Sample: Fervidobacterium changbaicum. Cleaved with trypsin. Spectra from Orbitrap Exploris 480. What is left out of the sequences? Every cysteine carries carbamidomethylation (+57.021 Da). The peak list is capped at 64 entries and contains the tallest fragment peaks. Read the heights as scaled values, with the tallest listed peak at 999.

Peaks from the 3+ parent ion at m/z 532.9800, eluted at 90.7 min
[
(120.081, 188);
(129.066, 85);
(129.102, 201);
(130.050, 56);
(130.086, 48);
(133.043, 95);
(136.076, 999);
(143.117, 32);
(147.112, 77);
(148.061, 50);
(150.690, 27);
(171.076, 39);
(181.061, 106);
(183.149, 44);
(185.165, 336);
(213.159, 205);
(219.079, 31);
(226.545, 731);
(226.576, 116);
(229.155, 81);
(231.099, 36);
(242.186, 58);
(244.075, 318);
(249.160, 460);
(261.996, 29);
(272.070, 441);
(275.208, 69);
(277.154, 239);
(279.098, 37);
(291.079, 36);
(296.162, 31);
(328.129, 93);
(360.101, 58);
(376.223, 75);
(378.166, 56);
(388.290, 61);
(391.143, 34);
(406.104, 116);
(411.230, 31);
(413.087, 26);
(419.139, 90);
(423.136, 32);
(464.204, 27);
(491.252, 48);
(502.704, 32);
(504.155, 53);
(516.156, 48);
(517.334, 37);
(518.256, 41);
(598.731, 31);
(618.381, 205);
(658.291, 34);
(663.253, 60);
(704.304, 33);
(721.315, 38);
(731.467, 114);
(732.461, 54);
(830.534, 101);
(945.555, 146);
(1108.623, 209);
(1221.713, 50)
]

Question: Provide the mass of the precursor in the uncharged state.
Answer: (m/z − 1.00728) × 3 = 1595.918 Da.

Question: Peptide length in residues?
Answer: 13 residues.

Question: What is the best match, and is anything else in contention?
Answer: YLVIYDVITEIKK
Certainty: 99%
Alternative assignments: none in contention

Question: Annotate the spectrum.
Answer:
* 129.102 = y1-H2O
* 130.086 = y1-NH3
* 136.076 = imm Y
* 147.112 = y1
* 249.160 = a2
* 275.208 = y2
* 277.154 = b2
* 376.223 = b3
* 378.166 = internal YDV
* 388.290 = y3
* 491.252 = internal VIYD
* 517.334 = y4
* 618.381 = y5
* 731.467 = y6
* 830.534 = y7
* 945.555 = y8
* 1108.623 = y9
* 1221.713 = y10

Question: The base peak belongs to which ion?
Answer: What appears at m/z 136.076 is imm Y, namely the immonium ion of tyrosine.

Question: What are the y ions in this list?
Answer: y1, y2, y3, y4, y5, y6, y7, y8, y9 and y10.

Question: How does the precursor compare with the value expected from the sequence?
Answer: The m/z should be 532.9798 in theory, so the error is +0.5 ppm.

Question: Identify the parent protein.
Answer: GGDEF domain-containing protein (CBS1_04305, A0ABX5QSF0), residues 96 to 108.